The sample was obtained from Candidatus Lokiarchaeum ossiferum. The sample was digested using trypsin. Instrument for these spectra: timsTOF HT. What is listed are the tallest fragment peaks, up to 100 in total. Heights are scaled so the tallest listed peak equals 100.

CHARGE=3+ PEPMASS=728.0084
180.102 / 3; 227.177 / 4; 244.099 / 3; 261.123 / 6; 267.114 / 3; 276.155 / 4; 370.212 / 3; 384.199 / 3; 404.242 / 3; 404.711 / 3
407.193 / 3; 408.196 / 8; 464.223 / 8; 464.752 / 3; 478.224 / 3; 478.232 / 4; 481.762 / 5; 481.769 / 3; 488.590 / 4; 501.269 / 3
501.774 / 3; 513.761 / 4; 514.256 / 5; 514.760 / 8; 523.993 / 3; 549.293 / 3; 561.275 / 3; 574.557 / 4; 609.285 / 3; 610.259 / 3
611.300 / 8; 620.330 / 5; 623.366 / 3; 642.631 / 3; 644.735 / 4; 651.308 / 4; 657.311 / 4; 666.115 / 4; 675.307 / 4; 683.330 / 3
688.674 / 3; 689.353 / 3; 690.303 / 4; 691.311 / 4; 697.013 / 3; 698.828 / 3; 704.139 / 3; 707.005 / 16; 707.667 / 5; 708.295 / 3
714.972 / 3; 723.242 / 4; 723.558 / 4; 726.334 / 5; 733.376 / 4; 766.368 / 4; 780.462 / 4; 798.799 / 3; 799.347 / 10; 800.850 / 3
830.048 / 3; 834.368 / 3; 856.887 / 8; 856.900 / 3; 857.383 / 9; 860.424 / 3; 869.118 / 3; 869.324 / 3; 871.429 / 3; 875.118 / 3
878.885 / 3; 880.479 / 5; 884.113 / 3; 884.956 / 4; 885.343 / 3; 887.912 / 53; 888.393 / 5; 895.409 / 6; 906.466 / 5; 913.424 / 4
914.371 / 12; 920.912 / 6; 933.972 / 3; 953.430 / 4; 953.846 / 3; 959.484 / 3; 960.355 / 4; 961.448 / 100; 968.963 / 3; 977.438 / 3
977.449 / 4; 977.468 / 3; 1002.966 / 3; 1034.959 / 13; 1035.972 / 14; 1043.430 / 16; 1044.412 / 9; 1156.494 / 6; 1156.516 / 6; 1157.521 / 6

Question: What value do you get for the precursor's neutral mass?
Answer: Subtract 1.00728 from the m/z and multiply the result by 3: 2181.003 Da.

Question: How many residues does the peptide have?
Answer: 18 residues in total.

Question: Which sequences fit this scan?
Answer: {"LM(ox)FPVEHGVIEDW(kyn)MAMEK": "85%"}

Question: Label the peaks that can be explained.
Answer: b2 at 261.123, y2 at 276.155, y3 at 407.193, b3 at 408.196, b8 2+ at 464.223, y4 at 478.232, b9 2+ at 513.761, y5 at 609.285, b12-H2O 2+ at 683.330, y6 at 799.347, y15 2+ at 887.912, b15 2+ at 888.393, y7 at 914.371, y16 2+ at 961.448, y17-CH4SO 2+ at 1002.966, y17 2+ at 1034.959, y8 at 1043.430, y9 at 1156.494

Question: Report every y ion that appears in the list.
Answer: y2, y3, y4, y5, y6, y7, y8, y9, y15, y16 and y17.

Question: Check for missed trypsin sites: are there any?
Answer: Zero missed sites.

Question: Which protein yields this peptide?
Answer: Actin, cytoplasmic 2 (NEF87_003313, A0ABY6HUK8), residues 70 to 87.

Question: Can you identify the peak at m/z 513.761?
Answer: The ion b9 2+ gives the peak at m/z 513.761; it corresponds to the first 9 residues (LMFPVEHGV), charge 2+.